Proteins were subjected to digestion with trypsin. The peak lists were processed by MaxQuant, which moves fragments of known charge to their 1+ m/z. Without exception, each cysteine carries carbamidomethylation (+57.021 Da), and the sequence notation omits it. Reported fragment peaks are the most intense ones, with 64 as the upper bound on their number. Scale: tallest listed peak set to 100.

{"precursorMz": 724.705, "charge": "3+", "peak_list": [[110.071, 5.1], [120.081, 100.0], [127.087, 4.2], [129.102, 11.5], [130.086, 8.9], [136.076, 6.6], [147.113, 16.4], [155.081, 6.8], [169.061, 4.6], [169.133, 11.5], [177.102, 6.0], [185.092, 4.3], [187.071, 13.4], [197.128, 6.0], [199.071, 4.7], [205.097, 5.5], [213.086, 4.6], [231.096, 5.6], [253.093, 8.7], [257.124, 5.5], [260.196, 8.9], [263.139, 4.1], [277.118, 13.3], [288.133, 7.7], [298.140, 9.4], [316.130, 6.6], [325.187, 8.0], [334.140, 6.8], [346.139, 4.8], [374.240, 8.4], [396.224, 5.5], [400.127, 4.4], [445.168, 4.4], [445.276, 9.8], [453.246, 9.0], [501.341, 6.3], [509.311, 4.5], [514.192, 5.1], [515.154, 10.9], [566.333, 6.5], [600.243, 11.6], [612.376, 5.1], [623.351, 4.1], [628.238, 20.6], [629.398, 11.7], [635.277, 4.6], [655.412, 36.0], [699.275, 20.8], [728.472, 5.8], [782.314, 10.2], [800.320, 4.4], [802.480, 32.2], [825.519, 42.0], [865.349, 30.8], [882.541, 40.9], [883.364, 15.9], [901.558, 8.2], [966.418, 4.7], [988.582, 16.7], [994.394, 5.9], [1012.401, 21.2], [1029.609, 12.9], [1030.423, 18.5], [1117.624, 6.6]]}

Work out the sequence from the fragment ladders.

A neutral mass of 2171.093 Da follows from the precursor at m/z 724.705 with charge 3+.

We read the y series from the C-terminus, starting from water plus a proton (19.018):
y1 147.113: +128.095 = K
y2 260.196: +113.083 = L/I
y4 501.341: +241.145 = perhaps L/I + Q (order unknown)
y5 629.398: +128.057 = Q
y6 728.472: +99.074 = V
y7 825.519: +97.047 = P
y8 882.541: +57.022 = G
y9 1029.609: +147.068 = F
What remains between the final y ion and the whole peptide (MH+)? 1142.49 = an unresolved gap

We read the b series from the N-terminus, starting from a proton (1.007):
b2 253.093: +252.086 = perhaps D + H (order unknown)
b3 400.127: +147.034 = M(+15.99)
b4 515.154: +115.027 = D
b5 628.238: +113.084 = L/I
b6 699.275: +71.037 = A
b7 800.320: +101.045 = T
b9 1030.423: +230.103 = perhaps E + T, or M + V (order unknown)

Between the cleavages of b 1030.423 and y 1029.609, by the precursor mass: 113.08 = L/I

These steps get as far as {252.086}M(ox)DLAT{230.103}LFGPVQ{241.145}LK, leaving the gaps open. L stands for leucine or isoleucine, which have the same mass.

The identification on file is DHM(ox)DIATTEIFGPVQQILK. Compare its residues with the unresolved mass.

DH accounts for the 252.086 gap (calc. 252.086).
TE accounts for the 230.103 gap (calc. 230.090).
QI accounts for the 241.145 gap (calc. 241.143).
The peptide's calculated mass is 2171.093 Da.

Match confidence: 0.99
Ions assigned: immonium H (110.071), immonium F (120.081), int. GP-28 (127.087), y1-18 (129.102), y1-17 (130.086), y1 (147.113), int. GP (155.081), int. PV-28 (169.133), int. FG-28 (177.102), int. PV (197.128), int. FG (205.097), int. TE-18 (213.086), int. TE (231.096), b2 (253.093), int. QQ (257.124), y2 (260.196), int. PVQ (325.187), b3 (400.127), int. PVQQ (453.246), y4 (501.341), b4 (515.154), int. PVQQI (566.333), a5 (600.243), y5-17 (612.376), b5 (628.238), y5 (629.398), b6-64 (635.277), b6 (699.275), y6 (728.472), b7-18 (782.314), b7 (800.320), y7 (825.519), y8 (882.541), b8-18 (883.364), b9-64 (966.418), b9-18 (1012.401), y9 (1029.609), b9 (1030.423)